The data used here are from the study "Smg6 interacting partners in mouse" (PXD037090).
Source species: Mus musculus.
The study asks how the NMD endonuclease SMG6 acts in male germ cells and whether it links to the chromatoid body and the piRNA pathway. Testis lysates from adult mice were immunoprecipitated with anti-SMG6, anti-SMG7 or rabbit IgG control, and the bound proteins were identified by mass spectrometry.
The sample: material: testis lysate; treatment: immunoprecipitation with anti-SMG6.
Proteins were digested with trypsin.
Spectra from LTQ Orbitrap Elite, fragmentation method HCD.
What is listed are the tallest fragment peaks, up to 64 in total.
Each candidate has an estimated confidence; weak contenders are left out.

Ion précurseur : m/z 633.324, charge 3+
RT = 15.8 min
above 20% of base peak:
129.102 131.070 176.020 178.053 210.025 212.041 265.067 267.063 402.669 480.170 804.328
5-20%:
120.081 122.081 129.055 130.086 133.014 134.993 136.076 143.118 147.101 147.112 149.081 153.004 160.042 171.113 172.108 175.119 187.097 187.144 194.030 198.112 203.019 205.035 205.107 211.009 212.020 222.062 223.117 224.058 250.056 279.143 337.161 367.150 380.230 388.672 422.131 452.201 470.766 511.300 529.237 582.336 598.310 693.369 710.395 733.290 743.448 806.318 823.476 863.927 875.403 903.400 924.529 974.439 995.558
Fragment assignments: y_1 +K at 147.112, y_4 +HQV at 511.300, y_5 +A at 582.336, y_6 +Q at 710.395, y_7 +L at 823.476, y_8 +T at 924.529, y_9 +A at 995.558, b_6 at 733.290, b_6^2+ at 367.150, b_7 +A at 804.328, b_7^2+ at 402.669, b_8 +V at 903.400, b_8^2+ at 452.201, b_9 +A at 974.439, y_1-H2O at 129.102, y_1-NH3 at 130.086, y_6-NH3 at 693.369, b_10-H2O^2+ at 529.237, a_8 at 875.403, internal QAH at 337.161
Rank 1: C[Carbamidomethyl]SRAEEAVATLQAHQVK
Confidence: 99%
Modifications: carbamidomethylation on C1 | Intensity explained: 29% | Bond coverage: 9 of 16 | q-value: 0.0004 | Residues whose order the peaks leave open: C1-E6, H14-V16